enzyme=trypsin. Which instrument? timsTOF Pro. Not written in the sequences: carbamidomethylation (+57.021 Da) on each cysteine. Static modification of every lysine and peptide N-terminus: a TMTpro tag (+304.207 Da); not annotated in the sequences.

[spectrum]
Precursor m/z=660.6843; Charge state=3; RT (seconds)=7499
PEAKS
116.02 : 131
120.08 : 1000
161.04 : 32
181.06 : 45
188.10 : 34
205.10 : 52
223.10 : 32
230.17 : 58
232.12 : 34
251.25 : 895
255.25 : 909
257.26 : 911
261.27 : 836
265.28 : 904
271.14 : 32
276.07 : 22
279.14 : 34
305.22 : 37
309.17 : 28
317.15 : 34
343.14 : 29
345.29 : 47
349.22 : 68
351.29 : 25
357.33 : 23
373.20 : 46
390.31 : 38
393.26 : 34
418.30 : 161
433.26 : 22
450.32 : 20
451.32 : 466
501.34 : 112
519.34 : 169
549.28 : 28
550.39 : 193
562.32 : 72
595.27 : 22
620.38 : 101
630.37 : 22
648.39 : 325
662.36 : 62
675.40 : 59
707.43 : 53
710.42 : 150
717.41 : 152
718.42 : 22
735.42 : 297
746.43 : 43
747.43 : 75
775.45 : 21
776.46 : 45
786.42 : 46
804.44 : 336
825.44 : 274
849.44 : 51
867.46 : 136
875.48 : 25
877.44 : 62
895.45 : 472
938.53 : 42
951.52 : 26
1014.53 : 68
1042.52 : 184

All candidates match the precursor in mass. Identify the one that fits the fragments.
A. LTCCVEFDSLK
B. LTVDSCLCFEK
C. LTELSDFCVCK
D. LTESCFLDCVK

The answer is LTESCFLDCVK, option D. The counts of b and y ions that match are 3 for A, 3 for B, 5 for C and 11 for D.

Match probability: 0.99
Ions assigned: 120.08 [imm. F], 390.31 [a1], 418.30 [b1], 451.32 [y1], 501.34 [b2-H2O], 519.34 [b2], 550.39 [y2], 630.37 [b3-H2O], 648.39 [b3], 710.42 [y3], 717.41 [b4-H2O], 735.42 [b4], 825.44 [y4], 867.46 [a5], 877.44 [b5-H2O], 895.45 [b5], 938.53 [y5], 1014.53 [a6], 1042.52 [b6]
Another precursor seems to contribute: QEIAEAQQLITICR, charge 3, m/z 659.69; its peaks: 549.28 [y4], 562.32 [b2], 675.40 [b3], 746.43 [b4], 775.45 [y6], 875.48 [b5]